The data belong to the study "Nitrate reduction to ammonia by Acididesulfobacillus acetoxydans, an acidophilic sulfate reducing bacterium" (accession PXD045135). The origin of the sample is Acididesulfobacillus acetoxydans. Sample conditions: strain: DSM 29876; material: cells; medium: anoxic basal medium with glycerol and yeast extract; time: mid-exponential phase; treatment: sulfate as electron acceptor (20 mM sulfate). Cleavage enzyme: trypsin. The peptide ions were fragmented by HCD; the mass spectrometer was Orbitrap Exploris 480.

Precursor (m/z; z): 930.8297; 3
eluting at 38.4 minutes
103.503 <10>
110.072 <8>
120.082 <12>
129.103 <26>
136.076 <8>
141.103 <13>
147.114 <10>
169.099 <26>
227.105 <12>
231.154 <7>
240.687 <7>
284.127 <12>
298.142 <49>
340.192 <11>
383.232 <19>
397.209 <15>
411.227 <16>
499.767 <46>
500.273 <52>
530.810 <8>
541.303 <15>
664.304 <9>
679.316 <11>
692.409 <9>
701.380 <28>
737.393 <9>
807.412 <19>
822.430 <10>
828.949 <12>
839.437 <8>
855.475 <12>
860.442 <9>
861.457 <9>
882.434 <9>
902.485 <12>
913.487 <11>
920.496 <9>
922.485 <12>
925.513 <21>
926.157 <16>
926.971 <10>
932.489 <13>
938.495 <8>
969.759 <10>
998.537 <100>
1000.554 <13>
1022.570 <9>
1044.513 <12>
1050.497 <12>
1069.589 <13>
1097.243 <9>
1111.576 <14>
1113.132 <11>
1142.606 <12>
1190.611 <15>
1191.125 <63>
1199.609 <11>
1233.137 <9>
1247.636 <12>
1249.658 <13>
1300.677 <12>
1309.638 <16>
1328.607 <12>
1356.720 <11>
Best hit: APEIPADIITLDLEDSVPPAEKETAR
Confidence in the match: fairly confident, 90%
Next best: none in contention
Molecular formula: C122H200N30O44; Precursor error: +12.1 ppm; Intensity explained: 38%; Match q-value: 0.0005; From protein: Citrate lyase beta subunit-like (DEACI_2824, A0A8S0XZ75); Location: 21-46; Stretches of unproven order: A1-P2, P5-I8, T10-D12, L13-V17, P18-R26
Assigned peaks: 141.103 a2; 169.099 b2; 298.142 b3; 397.209 IPAD internal; 411.227 b4; 499.767 y9++; 500.273 y9++ 13C; 807.412 b8; 902.485 b9-H2O; 920.496 b9; 926.971 y17-H2O++; 998.537 y9; 1190.611 y22++; 1249.658 b12